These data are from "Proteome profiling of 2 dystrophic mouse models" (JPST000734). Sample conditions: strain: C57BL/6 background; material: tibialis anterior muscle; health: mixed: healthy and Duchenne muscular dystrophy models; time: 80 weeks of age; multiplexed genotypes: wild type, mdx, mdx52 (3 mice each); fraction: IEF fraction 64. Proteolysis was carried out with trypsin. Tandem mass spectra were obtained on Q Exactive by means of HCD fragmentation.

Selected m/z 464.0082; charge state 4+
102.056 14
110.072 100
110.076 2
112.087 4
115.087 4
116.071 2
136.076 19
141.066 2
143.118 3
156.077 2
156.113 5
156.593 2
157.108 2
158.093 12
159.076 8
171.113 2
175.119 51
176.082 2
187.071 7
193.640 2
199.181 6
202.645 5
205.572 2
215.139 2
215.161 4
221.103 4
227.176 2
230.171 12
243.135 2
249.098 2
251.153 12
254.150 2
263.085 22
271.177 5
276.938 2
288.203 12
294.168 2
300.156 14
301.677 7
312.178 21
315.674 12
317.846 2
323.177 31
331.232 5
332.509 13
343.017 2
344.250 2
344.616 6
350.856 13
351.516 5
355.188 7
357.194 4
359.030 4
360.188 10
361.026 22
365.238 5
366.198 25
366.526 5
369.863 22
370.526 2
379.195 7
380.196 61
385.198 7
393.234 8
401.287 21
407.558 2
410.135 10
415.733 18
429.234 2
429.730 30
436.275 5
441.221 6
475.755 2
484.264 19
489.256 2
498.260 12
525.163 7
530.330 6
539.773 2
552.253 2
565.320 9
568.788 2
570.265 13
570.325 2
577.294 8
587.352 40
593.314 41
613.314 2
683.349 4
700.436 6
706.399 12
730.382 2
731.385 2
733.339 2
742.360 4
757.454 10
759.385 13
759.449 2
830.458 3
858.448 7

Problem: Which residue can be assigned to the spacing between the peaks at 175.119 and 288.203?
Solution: A gap of 113.084 fits leucine or isoleucine (L/I), residue mass 113.084.

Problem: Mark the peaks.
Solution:
| m/z | ion |
|---|---|
| 175.119 | y1 |
| 288.203 | y2 |
| 401.287 | y3 |
| 530.330 | y4 |
| 587.352 | y5 |
| 700.436 | y6 |
| 757.454 | y7 |
| 193.640 | b1++ |
| 251.153 | b2++ |
| 315.674 | b3++ |
| 759.385 | b4 |
| 380.196 | b4++ |
| 858.448 | b5 |
| 429.730 | b5++ |
| 498.260 | b6++ |
| 332.509 | b6+++ |
| 577.294 | b8++ |
| 385.198 | b8+++ |
| 157.108 | y1-H2O |
| 158.093 | y1-NH3 |
| 271.177 | y2-NH3 |
| 570.325 | y5-NH3 |
| 613.314 | b3-NH3 |
| 742.360 | b4-NH3 |
| 489.256 | b6-H2O++ |
| 539.773 | b7-H2O++ |
| 731.385 | a4 |
| 830.458 | a5 |
| 141.066 | TG-H2O internal |
| 143.118 | GL-CO internal |
| 159.076 | TG internal |
| 171.113 | GL internal |
| 187.071 | GE internal |
| 199.181 | LL-CO internal |
| 215.139 | EL-CO internal |
| 227.176 | LL internal |
| 243.135 | EL internal |
| 300.156 | LGE internal |
| 102.056 | E immonium |
| 110.072 | H immonium |
| 112.087 | R-NH3 immonium |
| 230.171 | whole tag |

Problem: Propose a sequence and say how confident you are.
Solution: (tmt)-RDEEVHTGLGELLR
P(correct): 99%

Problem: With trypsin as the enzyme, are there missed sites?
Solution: The missed-cleavage count is 1, with no cut after R1.

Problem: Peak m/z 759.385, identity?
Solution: At m/z 759.385 the ion is b4, which denotes the first 4 residues (RDEE), charge 1+.